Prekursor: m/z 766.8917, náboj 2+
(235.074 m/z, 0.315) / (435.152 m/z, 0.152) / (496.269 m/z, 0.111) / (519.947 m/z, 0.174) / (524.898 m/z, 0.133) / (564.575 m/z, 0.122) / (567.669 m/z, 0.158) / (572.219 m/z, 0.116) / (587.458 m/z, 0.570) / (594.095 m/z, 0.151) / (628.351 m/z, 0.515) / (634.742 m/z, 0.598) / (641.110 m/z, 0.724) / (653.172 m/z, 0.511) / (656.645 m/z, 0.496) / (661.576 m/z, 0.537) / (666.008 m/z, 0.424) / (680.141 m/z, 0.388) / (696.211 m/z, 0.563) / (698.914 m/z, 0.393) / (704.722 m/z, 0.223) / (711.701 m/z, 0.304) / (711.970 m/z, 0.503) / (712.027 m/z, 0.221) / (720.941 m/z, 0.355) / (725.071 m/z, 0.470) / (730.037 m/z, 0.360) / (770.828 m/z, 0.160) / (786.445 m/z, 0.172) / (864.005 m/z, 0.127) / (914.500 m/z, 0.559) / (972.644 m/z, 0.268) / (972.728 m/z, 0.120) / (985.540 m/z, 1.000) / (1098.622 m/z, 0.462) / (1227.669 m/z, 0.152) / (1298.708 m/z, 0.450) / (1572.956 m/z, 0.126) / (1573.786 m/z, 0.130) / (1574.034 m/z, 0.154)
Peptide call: SM(+15.99)AELAQQQELLR [0.99]
Elemental formula: C63H109N19O23S; Intensity explained: 24%; Bond coverage: 6 of 12; Measured neutral mass: 1531.769 Da
Ion assignments: 786.445 = y6 | 914.500 = y7 | 985.540 = y8 | 1098.622 = y9 | 1227.669 = y10 | 1298.708 = y11 | 235.074 = b2 | 435.152 = b4

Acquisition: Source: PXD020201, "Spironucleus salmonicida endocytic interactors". This one is from Spironucleus salmonicida. Conditions of this sample: extract: native anti-HA co-immunoprecipitation eluate. The digest was prepared with trypsin. Recorded on Orbitrap Fusion Lumos.